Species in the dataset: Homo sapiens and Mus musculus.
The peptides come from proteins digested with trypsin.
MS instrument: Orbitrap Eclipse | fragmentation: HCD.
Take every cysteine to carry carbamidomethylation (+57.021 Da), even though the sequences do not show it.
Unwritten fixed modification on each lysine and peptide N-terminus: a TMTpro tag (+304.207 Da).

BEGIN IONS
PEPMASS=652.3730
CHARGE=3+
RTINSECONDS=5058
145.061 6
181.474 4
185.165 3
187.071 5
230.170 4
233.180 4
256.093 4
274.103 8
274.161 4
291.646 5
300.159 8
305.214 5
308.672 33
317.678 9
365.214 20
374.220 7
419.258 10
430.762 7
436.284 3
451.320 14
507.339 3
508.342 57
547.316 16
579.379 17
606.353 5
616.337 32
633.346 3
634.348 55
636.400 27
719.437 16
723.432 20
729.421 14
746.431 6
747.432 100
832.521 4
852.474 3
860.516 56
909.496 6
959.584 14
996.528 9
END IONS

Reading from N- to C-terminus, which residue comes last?
Lysine [K].

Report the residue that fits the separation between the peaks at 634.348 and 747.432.
For a gap of 113.084, the match is leucine or isoleucine (L/I), with residue mass 113.084.

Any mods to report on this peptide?
The answer is no.

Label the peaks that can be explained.
y1+ = 451.32, y2+ = 508.34, y3+ = 579.38, y4+ = 636.40, y5+ = 723.43, y6+ = 852.47, y7+ = 909.50, y8+ = 996.53, b1+ = 419.26, b2+ = 547.32, b3+ = 634.35, b4+ = 747.43, b5+ = 860.52, b6+ = 959.58, b3-H2O+ = 616.34, b4-H2O+ = 729.42, a3+ = 606.35, a4+ = 719.44, a5+ = 832.52, internal-SG = 145.06, internal-GE = 187.07, internal-SGE-H2O = 256.09, internal-SGE = 274.10, intact tag = 305.21

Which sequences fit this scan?
NQSIIVSGESGAGK
How sure: 0.99

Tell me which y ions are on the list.
y1, y2, y3, y4, y5, y6, y7 and y8.

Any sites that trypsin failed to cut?
No missed cleavages.

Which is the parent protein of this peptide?
Unconventional myosin-Va (MYO5A, Q9Y4I1, Homo sapiens), residues 156 to 169; number of other genes with the same peptide: 5.

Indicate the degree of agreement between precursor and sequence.
The mass error is -0.4 ppm, as the calculated m/z is 652.3733.